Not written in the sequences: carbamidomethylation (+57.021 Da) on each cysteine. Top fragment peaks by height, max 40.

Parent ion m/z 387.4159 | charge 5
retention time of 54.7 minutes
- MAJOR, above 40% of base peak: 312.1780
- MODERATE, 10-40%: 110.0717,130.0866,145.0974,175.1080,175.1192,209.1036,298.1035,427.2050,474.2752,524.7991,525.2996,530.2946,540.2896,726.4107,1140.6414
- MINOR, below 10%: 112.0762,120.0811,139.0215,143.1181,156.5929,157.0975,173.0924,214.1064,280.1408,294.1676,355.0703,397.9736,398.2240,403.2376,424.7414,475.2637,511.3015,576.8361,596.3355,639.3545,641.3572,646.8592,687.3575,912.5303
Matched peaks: 175.1192 y1, 312.1780 y2, 156.5929 y2++, 427.2050 y3, 214.1064 y3++, 540.2896 y4, 687.3575 y5, 576.8361 y9++, 641.3572 y10++, 726.4107 y12++, 530.2946 y13+++, 294.1676 y2-H2O, 175.1080 a2, 145.0974 internal-TA-CO, 173.0924 internal-TA, 209.1036 internal-AH, 280.1408 internal-AAH, 110.0717 immonium H, 120.0811 immonium F
Candidate: TTAAHGLELRVPFLDHR 0.99
Modifications: none
Explained intensity: 61%
Bonds covered: 9 of 16
Protein match: Asparagine synthetase [glutamine-hydrolyzing] (ASNS, P08243)
Position in protein: 408-424
Neutral mass: 1932.043 Da
Stretches of unproven order: T1-A4, G6-L7, L9-P12

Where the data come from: The sample was obtained from Homo sapiens. The sample: strain: HEK293; material: cells; fraction: 05. Peptides were produced with trypsin as the protease. Note that fragmentation was by HCD.